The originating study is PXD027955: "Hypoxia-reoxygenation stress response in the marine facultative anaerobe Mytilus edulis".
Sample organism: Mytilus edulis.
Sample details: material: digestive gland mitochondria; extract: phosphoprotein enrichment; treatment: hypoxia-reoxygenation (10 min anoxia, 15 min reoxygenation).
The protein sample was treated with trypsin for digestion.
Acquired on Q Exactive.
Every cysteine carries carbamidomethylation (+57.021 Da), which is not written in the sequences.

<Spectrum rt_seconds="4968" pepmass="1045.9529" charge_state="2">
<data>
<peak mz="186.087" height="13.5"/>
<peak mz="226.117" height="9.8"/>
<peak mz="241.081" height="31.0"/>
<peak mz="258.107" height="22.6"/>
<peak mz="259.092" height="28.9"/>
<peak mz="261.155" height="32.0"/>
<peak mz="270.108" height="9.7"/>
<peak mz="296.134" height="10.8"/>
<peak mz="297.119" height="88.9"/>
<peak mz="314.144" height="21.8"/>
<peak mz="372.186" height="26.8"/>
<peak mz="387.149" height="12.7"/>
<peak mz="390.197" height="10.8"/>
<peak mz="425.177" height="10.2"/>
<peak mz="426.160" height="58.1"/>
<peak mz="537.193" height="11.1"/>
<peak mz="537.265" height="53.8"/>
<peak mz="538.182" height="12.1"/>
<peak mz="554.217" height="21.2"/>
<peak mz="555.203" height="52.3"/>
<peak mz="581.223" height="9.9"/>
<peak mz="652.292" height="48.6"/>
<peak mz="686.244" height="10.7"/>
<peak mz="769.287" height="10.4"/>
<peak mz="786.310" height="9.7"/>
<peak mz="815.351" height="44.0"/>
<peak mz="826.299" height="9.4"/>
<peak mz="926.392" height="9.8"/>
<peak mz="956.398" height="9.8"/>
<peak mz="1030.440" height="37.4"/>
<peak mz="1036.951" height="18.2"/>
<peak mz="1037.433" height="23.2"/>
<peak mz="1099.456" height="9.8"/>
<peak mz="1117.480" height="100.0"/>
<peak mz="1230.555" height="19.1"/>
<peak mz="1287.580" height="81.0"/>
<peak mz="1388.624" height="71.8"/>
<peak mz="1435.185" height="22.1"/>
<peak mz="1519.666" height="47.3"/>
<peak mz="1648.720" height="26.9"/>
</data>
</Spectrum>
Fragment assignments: 261.155 -> y2 +NK, 390.197 -> y3 +E, 537.265 -> y4 +F, 652.292 -> y5 +D, 815.351 -> y6 +Y, 1030.440 -> y8 +SQ, 1117.480 -> y9 +S, 1230.555 -> y10 +I, 1287.580 -> y11 +G, 1388.624 -> y12 +T, 1519.666 -> y13 +M, 1648.720 -> y14 +E, 186.087 -> b2 +QG, 314.144 -> b3 +Q, 372.186 -> y3-H2O, 926.392 -> y7-NH3, 1099.456 -> y9-H2O, 296.134 -> b3-H2O, 297.119 -> b3-NH3, 425.177 -> b4-H2O, 426.160 -> b4-NH3, 554.217 -> b5-H2O, 555.203 -> b5-NH3, 686.244 -> b6-NH3, 786.310 -> b7-H2O, 956.398 -> b9-H2O, 1036.951 -> precursor-H2O^2, 1037.433 -> precursor-NH3^2, 241.081 -> int(EE-H2O), 258.107 -> int(QE), 259.092 -> int(EE), 387.149 -> int(QEE)
Top hit: QGQEEMTGISSQYDFENK
Conf.: confident
Formula: C87H131N23O35S; Bond coverage: 14 of 17; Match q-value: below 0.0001; Source protein: Uncharacterized protein (MEDL_11222, A0A8S3QT49); Position in protein: 560-577; Protein's organism: Mytilus edulis; Precursor neutral mass: 2089.891 Da; Stretches of unproven order: Q1-G2, S11-Q12, N17-K18